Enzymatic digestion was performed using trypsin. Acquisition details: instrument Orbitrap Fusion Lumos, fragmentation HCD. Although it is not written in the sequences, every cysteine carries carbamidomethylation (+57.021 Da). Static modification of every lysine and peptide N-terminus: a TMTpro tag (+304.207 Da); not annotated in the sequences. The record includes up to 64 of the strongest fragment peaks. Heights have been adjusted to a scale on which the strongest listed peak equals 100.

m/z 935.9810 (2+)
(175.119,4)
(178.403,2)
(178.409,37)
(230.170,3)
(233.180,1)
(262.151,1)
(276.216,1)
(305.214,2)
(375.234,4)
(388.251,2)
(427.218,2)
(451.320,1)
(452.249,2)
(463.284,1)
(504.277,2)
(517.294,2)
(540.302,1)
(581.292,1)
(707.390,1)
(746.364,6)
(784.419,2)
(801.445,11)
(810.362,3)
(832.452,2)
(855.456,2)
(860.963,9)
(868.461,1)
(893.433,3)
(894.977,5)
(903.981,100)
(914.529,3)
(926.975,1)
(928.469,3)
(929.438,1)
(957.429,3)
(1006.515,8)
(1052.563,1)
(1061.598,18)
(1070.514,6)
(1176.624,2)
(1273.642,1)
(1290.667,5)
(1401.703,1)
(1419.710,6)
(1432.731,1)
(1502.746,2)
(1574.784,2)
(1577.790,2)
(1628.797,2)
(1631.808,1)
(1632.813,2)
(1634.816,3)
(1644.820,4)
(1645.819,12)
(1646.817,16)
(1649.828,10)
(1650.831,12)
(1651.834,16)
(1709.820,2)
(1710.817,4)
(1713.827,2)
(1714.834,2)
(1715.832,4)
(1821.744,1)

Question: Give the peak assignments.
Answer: {"precursor-CH4SO²⁺": 903.981, "y9": 1061.598, "y7": 801.445, "b6-CH4SO": 1006.515, "b6": 1070.514, "b4-CH4SO": 746.364, "y12": 1419.710, "y11": 1290.667, "y3": 375.234, "y1": 175.119, "y8": 914.529, "b5-CH4SO": 893.433, "b4": 810.362, "b5": 957.429, "internal PSLE": 427.218, "y7-NH3": 784.419, "y10": 1176.624, "b1": 452.249, "b2-CH4SO": 517.294, "whole tag": 305.214, "y4": 504.277, "internal PSLEL": 540.302, "b2": 581.292, "a5": 929.438, "precursor-H2O²⁺": 926.975, "y12-H2O": 1401.703, "y2": 262.151, "y11-NH3": 1273.642, "b10-CH4SO": 1432.731}

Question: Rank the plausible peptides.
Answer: M[+15.9949]ENDFLPSLELSR
How sure: confident, 99%

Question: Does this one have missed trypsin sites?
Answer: It has none.